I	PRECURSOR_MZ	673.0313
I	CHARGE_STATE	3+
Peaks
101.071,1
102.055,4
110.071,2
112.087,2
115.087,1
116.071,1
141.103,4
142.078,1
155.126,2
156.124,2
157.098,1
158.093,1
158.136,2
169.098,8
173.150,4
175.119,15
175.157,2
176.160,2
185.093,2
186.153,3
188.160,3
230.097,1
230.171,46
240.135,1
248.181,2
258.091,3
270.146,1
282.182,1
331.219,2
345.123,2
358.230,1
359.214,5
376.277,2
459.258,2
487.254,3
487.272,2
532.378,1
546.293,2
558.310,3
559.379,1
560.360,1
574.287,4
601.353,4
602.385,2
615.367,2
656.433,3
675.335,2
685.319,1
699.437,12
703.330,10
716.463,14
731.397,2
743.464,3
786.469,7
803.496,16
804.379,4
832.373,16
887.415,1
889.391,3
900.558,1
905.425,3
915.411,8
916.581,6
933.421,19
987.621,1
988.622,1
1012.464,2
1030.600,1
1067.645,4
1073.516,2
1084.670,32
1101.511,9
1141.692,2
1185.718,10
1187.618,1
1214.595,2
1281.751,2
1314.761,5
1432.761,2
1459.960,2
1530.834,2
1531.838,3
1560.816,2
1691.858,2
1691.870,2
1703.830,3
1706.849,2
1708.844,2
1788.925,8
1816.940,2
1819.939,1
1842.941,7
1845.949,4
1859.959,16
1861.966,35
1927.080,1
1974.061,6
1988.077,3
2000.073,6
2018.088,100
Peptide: [TMT6plex]-PC[Carbamidomethyl]SEETPAISPSK[TMT6plex]R (prob. 0.99)
Elemental formula: C80[13C]8H147N21[15N]2O28S; Error: +0.2 ppm; Intensity explained: 48%; Backbone bonds with an ion: 11 of 13; Source protein: Isoform 2 of Deoxyuridine 5'-triphosphate nucleotidohydrolase, mitochondrial (DUT, P33316-2); Position in protein: 2-15; Taxon: Homo sapiens; Order not shown by the fragments: P1-C2, P11-S12
Explained peaks:
mz,ion
175.119,y1
532.378,y2
716.463,y4
803.496,y5
916.581,y6
987.621,y7
1084.670,y8
1185.718,y9
1314.761,y10
1530.834,y12
487.254,b2
574.287,b3
703.330,b4
832.373,b5
933.421,b6
1101.511,b8
1214.595,b9
158.093,y1-NH3
602.385,y3-NH3
699.437,y4-NH3
786.469,y5-NH3
1067.645,y8-NH3
685.319,b4-H2O
915.411,b6-H2O
1012.464,b7-H2O
459.258,a2
546.293,a3
675.335,a4
804.379,a5
905.425,a6
1073.516,a8
270.146,internal-TPA
282.182,internal-PAI
102.055,imm(E)
112.087,imm(R-NH3)
230.171,whole tag
988.622,y7 M+1
1531.838,y12 M+1

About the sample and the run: Material from Homo sapiens was analysed. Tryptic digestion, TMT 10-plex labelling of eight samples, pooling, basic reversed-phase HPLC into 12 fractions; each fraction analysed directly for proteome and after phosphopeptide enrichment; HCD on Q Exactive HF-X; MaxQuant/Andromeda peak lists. Sample details: strain: iPSC line with NKX2-1 GFP and SFTPC tdTomato reporters; material: iPSC-derived alveolar epithelial type 2 cells; genotype: doxycycline-inducible KRAS G12D in AAVS1; extract: whole proteome; tmt mix: doxycycline vs vehicle. Digestion protease: trypsin. The data come from Q Exactive HF-X. Note that fragments of known charge are reported as if singly charged.